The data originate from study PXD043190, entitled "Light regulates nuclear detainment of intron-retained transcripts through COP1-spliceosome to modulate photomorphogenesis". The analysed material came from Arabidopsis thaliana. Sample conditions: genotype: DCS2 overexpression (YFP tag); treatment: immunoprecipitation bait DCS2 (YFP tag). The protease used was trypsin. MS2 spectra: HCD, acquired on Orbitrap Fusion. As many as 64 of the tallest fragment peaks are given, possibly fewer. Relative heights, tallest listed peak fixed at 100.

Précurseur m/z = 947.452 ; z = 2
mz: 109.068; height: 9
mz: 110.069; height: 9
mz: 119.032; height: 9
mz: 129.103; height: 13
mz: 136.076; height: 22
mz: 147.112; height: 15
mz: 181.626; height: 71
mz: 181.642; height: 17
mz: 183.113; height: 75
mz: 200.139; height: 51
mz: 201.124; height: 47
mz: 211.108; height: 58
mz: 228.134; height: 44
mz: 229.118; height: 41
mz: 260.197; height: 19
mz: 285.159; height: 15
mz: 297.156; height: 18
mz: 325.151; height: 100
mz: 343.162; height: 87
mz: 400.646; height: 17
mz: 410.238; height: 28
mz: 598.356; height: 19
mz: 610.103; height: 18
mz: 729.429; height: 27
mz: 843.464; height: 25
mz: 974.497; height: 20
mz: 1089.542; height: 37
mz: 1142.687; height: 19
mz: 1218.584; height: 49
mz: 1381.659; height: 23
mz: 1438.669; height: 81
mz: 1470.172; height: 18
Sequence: EVNIGYEDMNNQQVLK
Confidence: near certain
Modifications: none | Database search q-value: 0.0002 | Measured neutral mass: 1892.889 Da | Residues whose order the peaks leave open: E1-V2, N11-V14
Matched peaks:
y1+ 147.112
y2+ 260.197
y6+ 729.429
y7+ 843.464
y8+ 974.497
y9+ 1089.542
y10+ 1218.584
y11+ 1381.659
y12+ 1438.669
b2+ 229.118
b3+ 343.162
y1-H2O+ 129.103
y5-NH3+ 598.356
b2-H2O+ 211.108
b3-H2O+ 325.151
a2+ 201.124
internal NI-CO 200.139
internal NI 228.134
imm. Y 136.076